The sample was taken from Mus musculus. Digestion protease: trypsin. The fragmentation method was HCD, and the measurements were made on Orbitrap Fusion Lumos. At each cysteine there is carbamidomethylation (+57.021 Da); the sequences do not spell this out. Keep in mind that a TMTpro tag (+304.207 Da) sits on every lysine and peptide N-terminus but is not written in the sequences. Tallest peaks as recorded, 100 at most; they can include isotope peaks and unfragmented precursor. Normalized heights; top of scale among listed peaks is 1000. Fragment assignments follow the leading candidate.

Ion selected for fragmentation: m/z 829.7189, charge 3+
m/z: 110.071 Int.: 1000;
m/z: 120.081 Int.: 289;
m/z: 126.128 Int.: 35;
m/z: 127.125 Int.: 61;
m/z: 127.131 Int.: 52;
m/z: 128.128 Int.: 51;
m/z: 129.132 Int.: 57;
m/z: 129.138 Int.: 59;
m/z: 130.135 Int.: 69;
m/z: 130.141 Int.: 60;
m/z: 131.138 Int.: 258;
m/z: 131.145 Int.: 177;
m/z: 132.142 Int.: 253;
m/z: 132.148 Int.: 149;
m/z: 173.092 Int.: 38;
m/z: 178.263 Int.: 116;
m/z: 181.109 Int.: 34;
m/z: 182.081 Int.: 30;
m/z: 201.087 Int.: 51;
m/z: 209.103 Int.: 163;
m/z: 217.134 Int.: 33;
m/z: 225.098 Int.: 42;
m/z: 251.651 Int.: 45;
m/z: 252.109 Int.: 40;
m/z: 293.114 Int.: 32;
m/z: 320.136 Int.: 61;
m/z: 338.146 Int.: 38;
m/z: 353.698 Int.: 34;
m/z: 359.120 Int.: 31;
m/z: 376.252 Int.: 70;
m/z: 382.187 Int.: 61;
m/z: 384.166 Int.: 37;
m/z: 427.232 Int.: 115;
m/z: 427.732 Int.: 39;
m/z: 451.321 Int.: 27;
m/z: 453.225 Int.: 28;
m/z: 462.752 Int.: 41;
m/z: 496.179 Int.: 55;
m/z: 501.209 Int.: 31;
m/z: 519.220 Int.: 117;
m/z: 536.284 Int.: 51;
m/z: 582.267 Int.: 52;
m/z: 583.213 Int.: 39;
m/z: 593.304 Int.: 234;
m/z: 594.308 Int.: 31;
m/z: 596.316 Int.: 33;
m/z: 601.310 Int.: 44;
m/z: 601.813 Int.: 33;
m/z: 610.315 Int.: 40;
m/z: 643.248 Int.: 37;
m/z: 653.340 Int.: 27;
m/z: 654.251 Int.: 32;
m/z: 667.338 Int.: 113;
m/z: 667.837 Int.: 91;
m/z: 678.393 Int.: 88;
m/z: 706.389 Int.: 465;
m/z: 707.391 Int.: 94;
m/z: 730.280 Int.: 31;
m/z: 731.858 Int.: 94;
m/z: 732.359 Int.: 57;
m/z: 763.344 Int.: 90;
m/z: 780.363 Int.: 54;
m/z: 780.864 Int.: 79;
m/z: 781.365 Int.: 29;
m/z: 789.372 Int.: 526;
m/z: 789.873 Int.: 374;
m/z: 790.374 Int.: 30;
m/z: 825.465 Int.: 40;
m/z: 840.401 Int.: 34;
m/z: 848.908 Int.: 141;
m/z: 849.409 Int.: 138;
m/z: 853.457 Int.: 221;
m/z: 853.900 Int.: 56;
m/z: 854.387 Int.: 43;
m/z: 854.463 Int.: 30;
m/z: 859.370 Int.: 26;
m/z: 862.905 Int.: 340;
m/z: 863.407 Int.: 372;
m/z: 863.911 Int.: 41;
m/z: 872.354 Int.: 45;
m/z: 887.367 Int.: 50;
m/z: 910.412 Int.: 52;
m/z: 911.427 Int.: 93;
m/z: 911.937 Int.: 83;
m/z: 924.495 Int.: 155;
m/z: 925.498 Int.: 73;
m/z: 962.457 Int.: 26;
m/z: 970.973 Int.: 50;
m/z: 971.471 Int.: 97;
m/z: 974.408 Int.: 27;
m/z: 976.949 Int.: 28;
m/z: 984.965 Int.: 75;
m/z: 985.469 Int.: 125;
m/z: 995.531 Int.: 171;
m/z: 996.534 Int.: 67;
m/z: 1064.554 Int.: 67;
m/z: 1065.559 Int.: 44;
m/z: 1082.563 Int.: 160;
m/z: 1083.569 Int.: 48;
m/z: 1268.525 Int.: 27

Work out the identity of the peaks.
y1 +Y 182.081; y4 +HAE 519.220; y6 +PF 763.344; y7 +F 910.412; y10 +NED 1268.525; b1 +A 376.252; b2 +C 536.284; b3 +G 593.304; b4 +L 706.389; b5 +F 853.457; b6 +A 924.495; b7 +A 995.531; b8 +S 1082.563; b9^2+ +H 610.315; b10^2+ +N 667.338; b11^2+ +E 731.858; b12^2+ +D 789.372; b13^2+ +F 862.905; b14^2+ +P 911.427; b15^2+ +F 984.965; y2-H2O 293.114; y4-H2O 501.209; b8-H2O 1064.554; b9-H2O^2+ 601.310; b12-H2O^2+ 780.363; b12-NH3^2+ 780.864; b13-H2O^2+ 853.900; b13-NH3^2+ 854.387; a4 678.393; a5 825.465; int AE-CO 173.092; int HA-CO 181.109; int AE 201.087; int HA 209.103; int SH 225.098; int HN 252.109; int HAE-H2O 320.136; int HAE 338.146; int NED 359.120; int PFH 382.187; int PFHA 453.225; int HNED 496.179; int PFHAE 582.267; immonium H 110.071; immonium F 120.081; reporter 126.128; reporter 127.125; reporter 127.131; reporter 128.128; reporter 129.132; reporter 129.138; reporter 130.135; reporter 130.141; reporter 131.138; reporter 131.145; reporter 132.142; reporter 132.148; b3 13C 594.308; b9-H2O^2+ 13C 601.813; b10^2+ 13C 667.837; b4 13C 707.391; b11^2+ 13C 732.359; b12-NH3^2+ 13C 781.365; b12^2+ 13C 789.873; b12^2+ 13C2 790.374; b5 13C 854.463; b13^2+ 13C 863.407; b13^2+ 13C2 863.911; b6 13C 925.498; b15^2+ 13C 985.469; b7 13C 996.534; b8-H2O 13C 1065.559; b8 13C 1083.569

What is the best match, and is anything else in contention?
1. ACGLFAASHNEDFPFHAEY (0.99)

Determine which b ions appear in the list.
b1, b2, b3, b4, b5, b6, b7, b8, b9, b10, b11, b12, b13, b14 and b15.

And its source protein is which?
aldose reductase (Akr1b10, Q8BIV6), residues 298 to 316.